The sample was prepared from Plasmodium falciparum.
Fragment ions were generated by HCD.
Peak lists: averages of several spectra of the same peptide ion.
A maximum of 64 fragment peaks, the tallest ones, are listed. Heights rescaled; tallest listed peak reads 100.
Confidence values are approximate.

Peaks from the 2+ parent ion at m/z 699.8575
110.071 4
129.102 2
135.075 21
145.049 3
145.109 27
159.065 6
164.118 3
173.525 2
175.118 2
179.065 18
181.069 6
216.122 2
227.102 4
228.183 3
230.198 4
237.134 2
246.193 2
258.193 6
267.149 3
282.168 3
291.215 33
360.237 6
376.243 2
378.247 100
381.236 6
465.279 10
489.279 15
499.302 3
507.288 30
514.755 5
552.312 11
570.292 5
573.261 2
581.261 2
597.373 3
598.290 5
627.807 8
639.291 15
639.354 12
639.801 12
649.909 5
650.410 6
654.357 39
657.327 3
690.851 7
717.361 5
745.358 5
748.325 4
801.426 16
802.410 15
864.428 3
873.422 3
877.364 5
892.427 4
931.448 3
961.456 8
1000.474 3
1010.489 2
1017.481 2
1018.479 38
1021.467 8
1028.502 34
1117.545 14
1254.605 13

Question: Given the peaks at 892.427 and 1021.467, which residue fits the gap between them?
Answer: Observed 129.040, residue mass 129.043, matched to glutamate (E).

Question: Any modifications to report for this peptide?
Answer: Yes, as follows: an iTRAQ 4-plex tag on the N-terminus, carbamidomethylation on C4 and an iTRAQ 4-plex tag on K9.

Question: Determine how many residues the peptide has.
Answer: Residues: 9.

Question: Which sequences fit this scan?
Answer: (itraq4)-HVGC(cam)FFESK(itraq4)
Match confidence: 99%

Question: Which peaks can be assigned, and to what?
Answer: H immonium at 110.071 | tag ion at 145.109 | b1 at 282.168 | y1 at 291.215 | y2-H2O at 360.237 | y2 at 378.247 | b2 at 381.236 | y3-H2O at 489.279 | y3 at 507.288 | a4 at 570.292 | b4 at 598.290 | y4 at 654.357 | prec-H2O²⁺ at 690.851 | a5 at 717.361 | b5 at 745.358 | y5 at 801.426 | a6 at 864.428 | b6 at 892.427 | y6 at 961.456 | y7-H2O at 1000.474 | y7 at 1018.479 | b7 at 1021.467 | y8 at 1117.545

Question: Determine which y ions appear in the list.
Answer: y1, y2, y3, y4, y5, y6, y7 and y8.

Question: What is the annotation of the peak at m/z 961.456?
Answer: Assignment for m/z 961.456: y6, i.e. the last 6 residues (CFFESK), charge 1+.

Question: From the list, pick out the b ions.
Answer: b1, b2, b4, b5, b6 and b7.